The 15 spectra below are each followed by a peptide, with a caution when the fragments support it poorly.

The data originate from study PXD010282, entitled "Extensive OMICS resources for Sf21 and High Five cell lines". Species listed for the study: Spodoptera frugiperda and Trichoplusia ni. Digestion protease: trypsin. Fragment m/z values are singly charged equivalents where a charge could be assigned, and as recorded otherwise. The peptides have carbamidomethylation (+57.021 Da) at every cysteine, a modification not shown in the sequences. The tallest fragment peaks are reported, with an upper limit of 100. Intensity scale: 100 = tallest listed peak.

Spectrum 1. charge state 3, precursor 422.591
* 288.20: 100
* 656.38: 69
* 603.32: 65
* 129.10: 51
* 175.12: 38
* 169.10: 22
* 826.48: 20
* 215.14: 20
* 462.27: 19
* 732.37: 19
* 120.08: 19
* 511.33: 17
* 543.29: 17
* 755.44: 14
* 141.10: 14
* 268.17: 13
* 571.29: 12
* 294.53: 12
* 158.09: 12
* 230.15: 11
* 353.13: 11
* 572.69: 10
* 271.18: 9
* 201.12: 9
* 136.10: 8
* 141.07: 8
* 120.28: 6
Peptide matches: {"TKLPAVISAD[-18.0106]LR": "60%", "TKLPAVIS[-18.0106]ADLR": "30%"}
These differ only in where the modification sits.
From protein: Electron transfer flavoprotein subunit beta (LOC113505026, A0A7E5WRD6)
Peaks accounted for for the first candidate:
| m/z | ion |
|---|---|
| 141.10 | internal PA-CO |
| 158.09 | y1-NH3 |
| 169.10 | internal PA |
| 175.12 | y1 |
| 201.12 | internal IS |
| 230.15 | b2 |
| 268.17 | internal PAV |
| 271.18 | y2-NH3 |
| 288.20 | y2 |
| 462.27 | y9^2 |
| 511.33 | b5 |
| 543.29 | y5 |
| 656.38 | y6 |
| 755.44 | y7 |
| 826.48 | y8 |

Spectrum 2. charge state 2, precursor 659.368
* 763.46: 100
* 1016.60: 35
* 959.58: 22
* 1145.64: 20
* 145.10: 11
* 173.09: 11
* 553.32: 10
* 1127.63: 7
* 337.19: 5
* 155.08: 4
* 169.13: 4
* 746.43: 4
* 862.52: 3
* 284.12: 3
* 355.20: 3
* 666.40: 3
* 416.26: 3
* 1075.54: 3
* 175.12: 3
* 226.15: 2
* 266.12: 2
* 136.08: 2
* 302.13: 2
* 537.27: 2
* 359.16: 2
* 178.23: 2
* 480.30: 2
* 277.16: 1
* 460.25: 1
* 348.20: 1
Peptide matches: {"TAEGPVPIHQLR": "99%"}
Modifications: none
Order not shown by the fragments: T1-A2, Q10-L11
Peaks accounted for:
| m/z | ion |
|---|---|
| 145.10 | a2 |
| 155.08 | b2-H2O |
| 173.09 | b2 |
| 175.12 | y1 |
| 284.12 | b3-H2O |
| 302.13 | b3 |
| 348.20 | internal PIH |
| 359.16 | b4 |
| 416.26 | y3 |
| 480.30 | y8^2 |
| 537.27 | b6-H2O |
| 553.32 | y4 |
| 666.40 | y5 |
| 746.43 | y6-NH3 |
| 763.46 | y6 |
| 862.52 | y7 |
| 959.58 | y8 |
| 1016.60 | y9 |
| 1127.63 | y10-H2O |
| 1145.64 | y10 |

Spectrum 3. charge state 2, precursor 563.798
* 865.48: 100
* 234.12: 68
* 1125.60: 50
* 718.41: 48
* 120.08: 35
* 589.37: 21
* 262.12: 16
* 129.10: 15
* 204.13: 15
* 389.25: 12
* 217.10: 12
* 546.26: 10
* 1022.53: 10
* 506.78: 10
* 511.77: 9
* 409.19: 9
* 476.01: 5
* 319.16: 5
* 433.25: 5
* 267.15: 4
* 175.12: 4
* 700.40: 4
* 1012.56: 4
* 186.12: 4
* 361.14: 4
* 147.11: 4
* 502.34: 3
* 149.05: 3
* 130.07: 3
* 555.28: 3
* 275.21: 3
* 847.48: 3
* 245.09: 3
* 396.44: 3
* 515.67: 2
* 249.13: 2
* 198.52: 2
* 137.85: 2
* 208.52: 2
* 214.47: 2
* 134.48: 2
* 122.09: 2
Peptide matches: {"NFFESLGGKK": "99%"}
Modifications: none
Order not shown by the fragments: none
Peaks accounted for:
| m/z | ion |
|---|---|
| 120.08 | Imm-F |
| 129.10 | y1-H2O |
| 147.11 | y1 |
| 186.12 | internal GK |
| 234.12 | a2 |
| 245.09 | b2-NH3 |
| 262.12 | b2 |
| 275.21 | y2 |
| 389.25 | y4 |
| 409.19 | b3 |
| 433.25 | y8^2 |
| 502.34 | y5 |
| 506.78 | y9^2 |
| 555.28 | prec-NH3^2 |
| 589.37 | y6 |
| 700.40 | y7-H2O |
| 718.41 | y7 |
| 847.48 | y8-H2O |
| 865.48 | y8 |
| 1012.56 | y9 |

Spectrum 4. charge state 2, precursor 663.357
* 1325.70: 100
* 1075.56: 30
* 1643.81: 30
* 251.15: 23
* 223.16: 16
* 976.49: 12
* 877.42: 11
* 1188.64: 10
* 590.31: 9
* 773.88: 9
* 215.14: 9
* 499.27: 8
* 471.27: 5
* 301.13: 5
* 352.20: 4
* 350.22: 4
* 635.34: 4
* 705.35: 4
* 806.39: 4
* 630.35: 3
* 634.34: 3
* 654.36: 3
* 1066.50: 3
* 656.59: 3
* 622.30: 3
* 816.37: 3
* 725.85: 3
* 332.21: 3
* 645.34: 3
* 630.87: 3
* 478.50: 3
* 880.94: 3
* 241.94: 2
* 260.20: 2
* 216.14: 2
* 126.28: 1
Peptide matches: {"HLVVATN[+0.9840]SQDLK": "98%"}
Modifications: deamidation on N7
From protein: Transducin beta-like protein 3 (LOC113492152, A0A7E5VAH3)
Order not shown by the fragments: S8-D10, L11-K12
Peaks accounted for:
| m/z | ion |
|---|---|
| 223.16 | a2 |
| 251.15 | b2 |
| 260.20 | y2 |
| 332.21 | b3-H2O |
| 350.22 | b3 |
| 590.31 | y5 |
| 654.36 | prec-H2O^2 |
| 705.35 | y6 |
| 806.39 | y7 |
| 877.42 | y8 |
| 976.49 | y9 |
| 1066.50 | b10 |
| 1075.56 | y10 |
| 1188.64 | y11 |
| 1325.70 | prec |

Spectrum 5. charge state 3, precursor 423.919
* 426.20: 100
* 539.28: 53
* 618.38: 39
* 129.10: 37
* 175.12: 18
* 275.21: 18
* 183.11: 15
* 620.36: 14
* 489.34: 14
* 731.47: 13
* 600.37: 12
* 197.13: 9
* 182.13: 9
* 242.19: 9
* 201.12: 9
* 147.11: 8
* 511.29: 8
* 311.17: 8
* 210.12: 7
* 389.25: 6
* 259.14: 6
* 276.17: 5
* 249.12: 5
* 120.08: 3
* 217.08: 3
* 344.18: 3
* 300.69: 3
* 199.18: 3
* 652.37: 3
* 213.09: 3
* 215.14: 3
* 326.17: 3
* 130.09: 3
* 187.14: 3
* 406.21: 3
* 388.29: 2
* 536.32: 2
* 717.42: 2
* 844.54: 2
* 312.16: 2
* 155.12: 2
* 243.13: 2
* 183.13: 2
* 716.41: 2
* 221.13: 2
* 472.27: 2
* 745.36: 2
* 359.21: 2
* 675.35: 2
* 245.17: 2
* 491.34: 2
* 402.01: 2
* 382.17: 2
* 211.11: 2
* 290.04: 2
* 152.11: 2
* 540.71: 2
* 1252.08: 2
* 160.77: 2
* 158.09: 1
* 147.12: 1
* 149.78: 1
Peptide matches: {"QVTD[-18.0106]IIETLKK": "75%", "QVT[-18.0106]DIIETLKK": "10%"}
These differ only in where the modification sits.
Peaks accounted for for the first candidate:
| m/z | ion |
|---|---|
| 129.10 | y1-H2O |
| 130.09 | y1-NH3 |
| 147.11 | y1 |
| 183.11 | internal VT-H2O |
| 187.14 | internal TL-CO |
| 197.13 | internal TL-H2O |
| 201.12 | internal VT |
| 210.12 | b2-H2O |
| 211.11 | b2-NH3 |
| 215.14 | internal TL |
| 242.19 | internal LK |
| 243.13 | internal IE |
| 245.17 | y4^2 |
| 275.21 | y2 |
| 300.69 | y5-H2O^2 |
| 311.17 | b3-H2O |
| 312.16 | b3-NH3 |
| 326.17 | internal IET-H2O |
| 344.18 | internal IET |
| 388.29 | y3 |
| 426.20 | b4 |
| 472.27 | internal ETLK |
| 489.34 | y4 |
| 511.29 | a5 |
| 539.28 | b5 |
| 600.37 | y5-H2O |
| 618.38 | y5 |
| 652.37 | b6 |
| 731.47 | y6 |

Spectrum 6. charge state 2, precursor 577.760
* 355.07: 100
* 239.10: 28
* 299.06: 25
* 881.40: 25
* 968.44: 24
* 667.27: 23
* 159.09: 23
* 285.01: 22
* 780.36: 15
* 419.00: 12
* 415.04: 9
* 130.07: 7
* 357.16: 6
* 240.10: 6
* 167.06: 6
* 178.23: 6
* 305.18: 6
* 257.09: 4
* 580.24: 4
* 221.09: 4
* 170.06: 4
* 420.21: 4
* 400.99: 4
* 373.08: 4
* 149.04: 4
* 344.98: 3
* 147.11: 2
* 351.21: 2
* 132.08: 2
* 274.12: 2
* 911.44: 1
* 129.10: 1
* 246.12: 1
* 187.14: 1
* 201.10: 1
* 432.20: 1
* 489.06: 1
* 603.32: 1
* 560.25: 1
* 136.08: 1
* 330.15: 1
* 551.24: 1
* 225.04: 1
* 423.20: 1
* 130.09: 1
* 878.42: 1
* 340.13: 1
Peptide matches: {"WSTISCDSAK": "99%"}
Modifications: only the fixed ones
From protein: Uncharacterized protein LOC113496072 (LOC113496072, A0A7E5VRQ4)
Order not shown by the fragments: S8-A9
Peaks accounted for:
| m/z | ion |
|---|---|
| 129.10 | y1-H2O |
| 130.09 | y1-NH3 |
| 147.11 | y1 |
| 159.09 | Imm-W |
| 246.12 | a2 |
| 274.12 | b2 |
| 305.18 | y3 |
| 357.16 | b3-H2O |
| 420.21 | y4 |
| 432.20 | y8-H2O^2 |
| 580.24 | y5 |
| 667.27 | y6 |
| 780.36 | y7 |
| 881.40 | y8 |
| 968.44 | y9 |

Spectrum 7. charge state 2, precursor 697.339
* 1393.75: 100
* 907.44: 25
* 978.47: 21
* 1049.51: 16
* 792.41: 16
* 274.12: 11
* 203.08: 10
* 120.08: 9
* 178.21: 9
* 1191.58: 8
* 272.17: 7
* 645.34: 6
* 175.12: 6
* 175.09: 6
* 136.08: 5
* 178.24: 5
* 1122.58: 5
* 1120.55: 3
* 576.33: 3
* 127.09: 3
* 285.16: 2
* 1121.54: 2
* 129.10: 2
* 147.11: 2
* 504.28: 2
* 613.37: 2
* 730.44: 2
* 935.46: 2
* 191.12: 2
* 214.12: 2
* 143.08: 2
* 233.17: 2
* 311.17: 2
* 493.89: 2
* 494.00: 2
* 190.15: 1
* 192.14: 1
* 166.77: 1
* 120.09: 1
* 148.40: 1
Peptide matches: {"AMAAAAN[+0.9840]FAWVNR": "99%"}
Modifications: deamidation on N7
Order not shown by the fragments: A1-M2, A9-N12
Peaks accounted for:
| m/z | ion |
|---|---|
| 120.08 | Imm-F |
| 143.08 | internal AA |
| 175.09 | a2 |
| 175.12 | y1 |
| 203.08 | b2 |
| 214.12 | internal VN |
| 274.12 | b3 |
| 285.16 | internal AAAA |
| 645.34 | y5 |
| 792.41 | y6 |
| 907.44 | y7 |
| 978.47 | y8 |
| 1049.51 | y9 |
| 1120.55 | y10 |
| 1191.58 | y11 |

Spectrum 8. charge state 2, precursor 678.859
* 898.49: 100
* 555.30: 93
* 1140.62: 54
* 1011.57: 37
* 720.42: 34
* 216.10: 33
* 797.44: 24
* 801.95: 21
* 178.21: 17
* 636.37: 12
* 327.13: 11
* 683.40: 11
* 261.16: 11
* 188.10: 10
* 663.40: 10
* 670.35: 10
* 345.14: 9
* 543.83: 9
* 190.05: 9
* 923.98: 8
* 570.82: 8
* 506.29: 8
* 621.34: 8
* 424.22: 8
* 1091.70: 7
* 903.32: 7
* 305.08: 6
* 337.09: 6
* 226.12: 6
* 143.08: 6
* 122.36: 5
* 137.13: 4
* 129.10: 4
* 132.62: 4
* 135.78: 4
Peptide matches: {"NTELTNKPWPR selected as M+1": "99%"}
Modifications: none
From protein: E3 ubiquitin-protein ligase RNF10 (LOC113491708, A0A7E5V8P1)
Order not shown by the fragments: P8-R11
Peaks accounted for:
| m/z | ion |
|---|---|
| 188.10 | a2 |
| 216.10 | b2 |
| 327.13 | b3-H2O |
| 345.14 | b3 |
| 506.29 | y8^2 |
| 555.30 | y4 |
| 570.82 | y9^2 |
| 621.34 | y10^2 |
| 683.40 | y5 |
| 797.44 | y6 |
| 898.49 | y7 |
| 1011.57 | y8 |
| 1140.62 | y9 |

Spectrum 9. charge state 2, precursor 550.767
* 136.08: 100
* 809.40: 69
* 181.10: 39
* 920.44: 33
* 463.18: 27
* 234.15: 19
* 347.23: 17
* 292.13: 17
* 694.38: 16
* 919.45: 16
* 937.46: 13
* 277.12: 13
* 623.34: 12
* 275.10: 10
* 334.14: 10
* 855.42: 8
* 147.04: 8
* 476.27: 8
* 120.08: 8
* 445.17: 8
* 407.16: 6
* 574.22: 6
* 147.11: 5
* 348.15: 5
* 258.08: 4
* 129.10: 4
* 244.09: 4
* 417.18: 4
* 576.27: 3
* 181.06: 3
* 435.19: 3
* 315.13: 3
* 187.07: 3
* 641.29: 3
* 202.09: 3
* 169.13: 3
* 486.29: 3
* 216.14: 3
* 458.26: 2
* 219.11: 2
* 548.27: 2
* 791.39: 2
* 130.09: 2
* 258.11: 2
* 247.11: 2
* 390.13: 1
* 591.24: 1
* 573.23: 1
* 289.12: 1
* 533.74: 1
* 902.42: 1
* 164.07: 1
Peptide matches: {"YQDAFEISK": "99%"}
Modifications: none
Order not shown by the fragments: none
Peaks accounted for:
| m/z | ion |
|---|---|
| 120.08 | Imm-F |
| 129.10 | y1-H2O |
| 130.09 | y1-NH3 |
| 136.08 | Imm-Y |
| 147.11 | y1 |
| 187.07 | internal DA |
| 216.14 | y2-H2O |
| 219.11 | internal AF |
| 234.15 | y2 |
| 244.09 | internal QD |
| 275.10 | b2-NH3 |
| 277.12 | internal FE |
| 292.13 | b2 |
| 315.13 | internal QDA |
| 334.14 | internal DAF |
| 347.23 | y3 |
| 348.15 | internal AFE |
| 390.13 | b3-NH3 |
| 407.16 | b3 |
| 458.26 | y4-H2O |
| 463.18 | internal DAFE |
| 476.27 | y4 |
| 623.34 | y5 |
| 694.38 | y6 |
| 791.39 | y7-H2O |
| 809.40 | y7 |
| 919.45 | y8-H2O |
| 920.44 | y8-NH3 |
| 937.46 | y8 |

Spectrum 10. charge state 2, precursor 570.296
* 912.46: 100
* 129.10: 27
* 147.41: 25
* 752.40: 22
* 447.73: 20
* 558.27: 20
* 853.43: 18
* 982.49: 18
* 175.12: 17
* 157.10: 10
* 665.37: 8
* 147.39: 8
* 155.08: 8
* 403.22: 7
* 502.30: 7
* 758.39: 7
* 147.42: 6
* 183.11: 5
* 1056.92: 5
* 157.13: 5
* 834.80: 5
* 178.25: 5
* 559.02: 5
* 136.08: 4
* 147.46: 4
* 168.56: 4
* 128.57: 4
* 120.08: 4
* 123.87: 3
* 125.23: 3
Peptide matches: {"GVETSYVIDR selected as M+1": "90%"}
Modifications: none
From protein: Fibronectin type-III domain-containing protein 3a isoform X1 (LOC113501482, A0A7E5WE53)
Order not shown by the fragments: G1-V2, E3-T4, V7-D9
Peaks accounted for:
| m/z | ion |
|---|---|
| 129.10 | a2 |
| 136.08 | Imm-Y |
| 157.10 | b2 |
| 175.12 | y1 |
| 502.30 | y4 |
| 665.37 | y5 |
| 752.40 | y6 |
| 982.49 | y8 |

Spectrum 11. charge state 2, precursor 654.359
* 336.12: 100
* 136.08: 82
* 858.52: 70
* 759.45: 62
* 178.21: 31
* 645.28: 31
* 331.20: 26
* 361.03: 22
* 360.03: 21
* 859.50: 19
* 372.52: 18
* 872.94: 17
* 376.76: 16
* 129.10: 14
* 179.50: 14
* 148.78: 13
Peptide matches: {"YGDIVALIMSPK selected as M+1": "90%"}
Modifications: none
From protein: DnaJ homolog subfamily C member 17 (LOC113495546, A0A7E5VP39)
Order not shown by the fragments: Y1-D3, A6-M9, S10-K12
Peaks accounted for:
| m/z | ion |
|---|---|
| 129.10 | y1-H2O |
| 136.08 | Imm-Y |
| 331.20 | y3 |
| 336.12 | b3 |
| 759.45 | y7 |
| 858.52 | y8 |

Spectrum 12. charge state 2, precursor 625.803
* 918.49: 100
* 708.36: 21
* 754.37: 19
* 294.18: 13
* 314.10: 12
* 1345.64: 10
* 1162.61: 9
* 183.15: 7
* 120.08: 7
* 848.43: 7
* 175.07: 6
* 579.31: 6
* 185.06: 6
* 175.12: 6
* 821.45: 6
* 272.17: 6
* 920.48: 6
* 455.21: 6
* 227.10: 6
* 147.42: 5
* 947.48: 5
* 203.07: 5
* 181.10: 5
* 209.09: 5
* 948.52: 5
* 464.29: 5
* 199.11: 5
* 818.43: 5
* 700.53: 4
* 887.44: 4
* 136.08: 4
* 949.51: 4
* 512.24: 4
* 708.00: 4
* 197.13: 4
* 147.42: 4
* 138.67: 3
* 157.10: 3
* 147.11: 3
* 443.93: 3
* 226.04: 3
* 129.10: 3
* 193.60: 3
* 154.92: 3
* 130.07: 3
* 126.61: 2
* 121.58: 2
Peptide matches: {"DSEPIEDGIFK selected as M+1": "99%"}
Modifications: none
From protein: WASH complex subunit 2 isoform X1 (LOC113502322, A0A7E5WHK9)
Order not shown by the fragments: D1-S2, G8-I9
Peaks accounted for:
| m/z | ion |
|---|---|
| 120.08 | Imm-F |
| 129.10 | y1-H2O |
| 147.11 | y1 |
| 175.07 | a2 |
| 185.06 | b2-H2O |
| 199.11 | internal EP-CO |
| 203.07 | b2 |
| 209.09 | internal EP-H2O |
| 227.10 | internal EP |
| 294.18 | y2 |
| 314.10 | b3-H2O |
| 455.21 | internal PIED |
| 464.29 | y4 |
| 512.24 | internal PIEDG |
| 579.31 | y5 |
| 708.36 | y6 |
| 821.45 | y7 |
| 918.49 | y8 |

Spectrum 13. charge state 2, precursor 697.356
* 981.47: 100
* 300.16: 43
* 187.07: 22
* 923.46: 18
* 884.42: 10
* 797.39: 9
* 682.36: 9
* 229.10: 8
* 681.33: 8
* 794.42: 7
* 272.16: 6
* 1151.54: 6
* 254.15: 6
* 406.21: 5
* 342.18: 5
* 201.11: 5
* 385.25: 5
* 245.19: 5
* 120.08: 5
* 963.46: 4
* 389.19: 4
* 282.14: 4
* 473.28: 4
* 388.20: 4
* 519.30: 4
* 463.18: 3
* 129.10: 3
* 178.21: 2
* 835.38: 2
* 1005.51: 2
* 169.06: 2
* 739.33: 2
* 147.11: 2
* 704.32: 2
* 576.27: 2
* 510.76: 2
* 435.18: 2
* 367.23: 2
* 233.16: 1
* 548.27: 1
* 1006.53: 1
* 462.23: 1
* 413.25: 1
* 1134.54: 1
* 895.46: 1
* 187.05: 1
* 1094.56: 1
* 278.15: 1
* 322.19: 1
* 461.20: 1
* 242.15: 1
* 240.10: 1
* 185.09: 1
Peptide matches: {"EGLIPSN[+0.9840]YIQMK": "99%"}
Modifications: deamidation on N7
Order not shown by the fragments: E1-G2
Peaks accounted for:
| m/z | ion |
|---|---|
| 129.10 | y1-H2O |
| 147.11 | y1 |
| 169.06 | b2-H2O |
| 185.09 | internal PS |
| 187.07 | b2 |
| 242.15 | internal IQ |
| 272.16 | a3 |
| 278.15 | y2 |
| 282.14 | b3-H2O |
| 300.16 | b3 |
| 385.25 | a4 |
| 388.20 | y3-H2O |
| 389.19 | y3-NH3 |
| 406.21 | y3 |
| 413.25 | b4 |
| 463.18 | internal PSN[+0.9840]Y |
| 519.30 | y4 |
| 576.27 | internal PSN[+0.9840]YI |
| 682.36 | y5 |
| 704.32 | internal PSN[+0.9840]YIQ |
| 797.39 | y6 |
| 884.42 | y7 |
| 963.46 | y8-H2O |
| 981.47 | y8 |
| 1094.56 | y9 |

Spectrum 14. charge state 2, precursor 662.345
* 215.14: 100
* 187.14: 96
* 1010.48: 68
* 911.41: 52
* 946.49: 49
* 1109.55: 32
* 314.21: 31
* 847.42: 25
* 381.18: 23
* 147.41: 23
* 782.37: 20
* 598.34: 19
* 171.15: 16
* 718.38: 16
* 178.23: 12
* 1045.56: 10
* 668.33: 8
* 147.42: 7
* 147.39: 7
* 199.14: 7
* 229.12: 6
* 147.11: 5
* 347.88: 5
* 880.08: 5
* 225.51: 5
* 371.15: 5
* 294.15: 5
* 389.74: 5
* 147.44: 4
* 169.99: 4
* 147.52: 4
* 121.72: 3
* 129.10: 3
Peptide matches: {"TLVVENSSISM[+15.9949]K": "99%"}
Modifications: oxidation on M11
Order not shown by the fragments: T1-L2, S7-I9
Peaks accounted for:
| m/z | ion |
|---|---|
| 129.10 | y1-H2O |
| 147.11 | y1 |
| 171.15 | internal VV-CO |
| 187.14 | a2 |
| 199.14 | internal VV |
| 215.14 | b2 |
| 294.15 | y2 |
| 314.21 | b3 |
| 381.18 | y3 |
| 668.33 | y6 |
| 718.38 | y7-CH4SO |
| 782.37 | y7 |
| 847.42 | y8-CH4SO |
| 911.41 | y8 |
| 946.49 | y9-CH4SO |
| 1010.48 | y9 |
| 1045.56 | y10-CH4SO |
| 1109.55 | y10 |

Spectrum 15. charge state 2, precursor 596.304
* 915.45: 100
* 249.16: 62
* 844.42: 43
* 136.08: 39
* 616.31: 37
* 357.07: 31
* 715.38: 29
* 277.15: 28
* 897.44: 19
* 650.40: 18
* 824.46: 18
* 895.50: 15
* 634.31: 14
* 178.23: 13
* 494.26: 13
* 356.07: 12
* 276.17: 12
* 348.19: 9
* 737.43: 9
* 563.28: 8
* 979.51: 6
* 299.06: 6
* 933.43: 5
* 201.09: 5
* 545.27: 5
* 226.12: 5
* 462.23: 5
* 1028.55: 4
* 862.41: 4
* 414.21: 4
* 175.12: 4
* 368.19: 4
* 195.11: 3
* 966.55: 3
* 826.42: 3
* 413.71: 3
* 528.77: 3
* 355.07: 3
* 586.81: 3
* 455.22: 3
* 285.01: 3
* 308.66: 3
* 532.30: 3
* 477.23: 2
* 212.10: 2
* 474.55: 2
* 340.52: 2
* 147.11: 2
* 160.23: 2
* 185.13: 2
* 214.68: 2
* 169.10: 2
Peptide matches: not identified